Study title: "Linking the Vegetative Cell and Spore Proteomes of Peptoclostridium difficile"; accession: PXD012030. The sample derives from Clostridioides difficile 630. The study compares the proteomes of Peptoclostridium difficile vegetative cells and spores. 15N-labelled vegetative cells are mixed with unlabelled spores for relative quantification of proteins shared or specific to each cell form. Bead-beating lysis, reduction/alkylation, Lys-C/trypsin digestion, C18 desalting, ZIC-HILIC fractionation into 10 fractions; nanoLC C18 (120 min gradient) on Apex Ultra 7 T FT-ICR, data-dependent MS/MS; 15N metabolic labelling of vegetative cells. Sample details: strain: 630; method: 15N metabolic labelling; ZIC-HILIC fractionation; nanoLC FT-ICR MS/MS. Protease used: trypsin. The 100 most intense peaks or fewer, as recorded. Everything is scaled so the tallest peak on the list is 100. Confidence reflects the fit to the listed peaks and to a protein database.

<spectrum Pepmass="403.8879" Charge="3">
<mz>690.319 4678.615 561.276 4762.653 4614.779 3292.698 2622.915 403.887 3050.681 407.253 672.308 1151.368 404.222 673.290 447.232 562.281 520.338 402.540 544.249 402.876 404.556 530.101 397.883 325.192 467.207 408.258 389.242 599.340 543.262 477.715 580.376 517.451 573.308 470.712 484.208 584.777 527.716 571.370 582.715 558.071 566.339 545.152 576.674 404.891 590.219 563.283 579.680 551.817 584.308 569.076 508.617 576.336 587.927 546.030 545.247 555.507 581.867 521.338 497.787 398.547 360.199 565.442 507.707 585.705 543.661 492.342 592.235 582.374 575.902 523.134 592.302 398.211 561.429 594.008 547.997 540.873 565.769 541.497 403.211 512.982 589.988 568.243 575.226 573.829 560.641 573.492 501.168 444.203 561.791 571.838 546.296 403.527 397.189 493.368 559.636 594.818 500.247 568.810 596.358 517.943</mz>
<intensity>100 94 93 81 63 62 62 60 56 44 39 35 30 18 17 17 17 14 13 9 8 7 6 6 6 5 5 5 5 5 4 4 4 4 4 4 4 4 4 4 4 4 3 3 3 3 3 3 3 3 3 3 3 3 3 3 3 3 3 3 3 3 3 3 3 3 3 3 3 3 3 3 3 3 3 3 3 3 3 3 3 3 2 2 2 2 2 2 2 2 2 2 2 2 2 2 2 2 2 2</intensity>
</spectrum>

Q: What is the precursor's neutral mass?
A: Using (m/z − 1.00728) × 3, the mass is 1208.642 Da.

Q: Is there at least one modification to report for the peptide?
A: No reportable modification.

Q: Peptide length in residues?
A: Peptide length = 10 residues.

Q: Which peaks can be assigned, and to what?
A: {"360.199": "y3", "447.232": "y4", "561.276": "y5", "690.319": "y6", "407.253": "b3", "520.338": "b4", "325.192": "b5^2+", "543.262": "y5-18", "544.249": "y5-17", "672.308": "y6-18", "673.290": "y6-17", "389.242": "b3-18", "492.342": "a4", "397.883": "precursor-18^3+", "398.211": "precursor-17^3+", "403.887": "precursor^3+", "398.547": "precursor-17^3+ iso1", "404.222": "precursor^3+ iso1", "404.556": "precursor^3+ iso2", "404.891": "precursor^3+ iso3", "408.258": "b3 iso1", "521.338": "b4 iso1", "545.247": "y5-17 iso1", "562.281": "y5 iso1", "563.283": "y5 iso2"}

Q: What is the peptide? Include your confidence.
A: {"RLHIENSANR": "99%"}

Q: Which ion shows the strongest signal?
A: That peak, m/z 690.319, is y6: the last 6 residues (ENSANR), charge 1+.

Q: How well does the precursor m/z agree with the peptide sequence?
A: Calc. m/z 403.8864, error +3.7 ppm.